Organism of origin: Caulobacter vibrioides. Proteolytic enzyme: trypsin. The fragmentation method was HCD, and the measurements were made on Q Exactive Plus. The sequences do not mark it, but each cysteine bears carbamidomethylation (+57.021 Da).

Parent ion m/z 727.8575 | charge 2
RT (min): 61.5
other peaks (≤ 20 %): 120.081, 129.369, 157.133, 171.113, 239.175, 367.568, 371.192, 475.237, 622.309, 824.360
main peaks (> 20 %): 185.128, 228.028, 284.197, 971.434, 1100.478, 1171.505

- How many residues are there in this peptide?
  12 amino acid residues.

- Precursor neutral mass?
  1453.700 Da, calculated as (m/z − 1.00728) × 2.

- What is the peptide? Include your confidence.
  {"LAVAEFSDFWNR": "99%"}

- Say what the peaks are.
  imm. F: 120.081
a2: 157.133
int. AV: 171.113
b2: 185.128
b3: 284.197
int. AVAE: 371.192
y3: 475.237
y4: 622.309
y6: 824.360
y7: 971.434
y8: 1100.478
y9: 1171.505

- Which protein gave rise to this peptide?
  Stalk cross-band protein StpD (stpD, A0A0H3C9Z9), residues 219 to 230.

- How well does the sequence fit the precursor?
  The computed m/z is 727.8568; the error is therefore +1.0 ppm.

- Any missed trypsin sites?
  No.